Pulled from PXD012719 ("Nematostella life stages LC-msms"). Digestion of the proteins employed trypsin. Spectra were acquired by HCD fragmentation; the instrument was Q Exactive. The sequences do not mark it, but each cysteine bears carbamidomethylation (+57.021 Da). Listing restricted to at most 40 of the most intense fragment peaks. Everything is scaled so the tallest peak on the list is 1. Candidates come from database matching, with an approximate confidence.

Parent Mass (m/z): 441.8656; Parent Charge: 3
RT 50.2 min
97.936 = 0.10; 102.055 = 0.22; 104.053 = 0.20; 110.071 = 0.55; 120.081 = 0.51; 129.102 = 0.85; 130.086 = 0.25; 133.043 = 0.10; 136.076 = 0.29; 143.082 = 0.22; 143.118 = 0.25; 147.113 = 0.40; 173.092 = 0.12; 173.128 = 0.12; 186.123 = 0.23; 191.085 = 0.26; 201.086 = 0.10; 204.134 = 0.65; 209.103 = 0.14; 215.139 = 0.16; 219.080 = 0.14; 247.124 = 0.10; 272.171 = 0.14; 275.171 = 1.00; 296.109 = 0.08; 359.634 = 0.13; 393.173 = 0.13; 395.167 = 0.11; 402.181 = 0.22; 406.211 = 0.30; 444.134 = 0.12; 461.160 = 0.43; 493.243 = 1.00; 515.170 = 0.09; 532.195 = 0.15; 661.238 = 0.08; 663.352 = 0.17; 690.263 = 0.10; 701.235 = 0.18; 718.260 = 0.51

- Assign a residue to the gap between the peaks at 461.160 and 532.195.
  A gap of 71.035 fits alanine (A), residue mass 71.037.

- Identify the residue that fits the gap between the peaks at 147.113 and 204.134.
  It works out to 57.021, which fits glycine (G) (residue mass 57.021).

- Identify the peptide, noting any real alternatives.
  CYHAEGISMAGK, probability 0.99

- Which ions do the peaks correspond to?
  102.055 (immonium E) | 104.053 (immonium M) | 110.071 (immonium H) | 129.102 (y1-H2O) | 130.086 (y1-NH3) | 133.043 (a1) | 136.076 (immonium Y) | 147.113 (y1) | 173.092 (internal-AE-CO) | 186.123 (y2-H2O) | 191.085 (internal-SM-CO) | 201.086 (internal-AE) | 204.134 (y2) | 209.103 (internal-HA) | 219.080 (internal-SM) | 247.124 (y5^2+) | 275.171 (y3) | 296.109 (a2) | 359.634 (b6^2+) | 395.167 (internal-HAEG) | 406.211 (y4) | 461.160 (b3) | 493.243 (y5) | 532.195 (b4) | 661.238 (b5) | 663.352 (y7) | 690.263 (a6) | 718.260 (b6)

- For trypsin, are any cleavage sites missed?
  Missed cleavages: none.

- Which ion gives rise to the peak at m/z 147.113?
  You are looking at y1 at m/z 147.113, which corresponds to the last residue (K), charge 1+.

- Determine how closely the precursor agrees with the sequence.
  By calculation the m/z is 441.8655, which means an error of +0.2 ppm.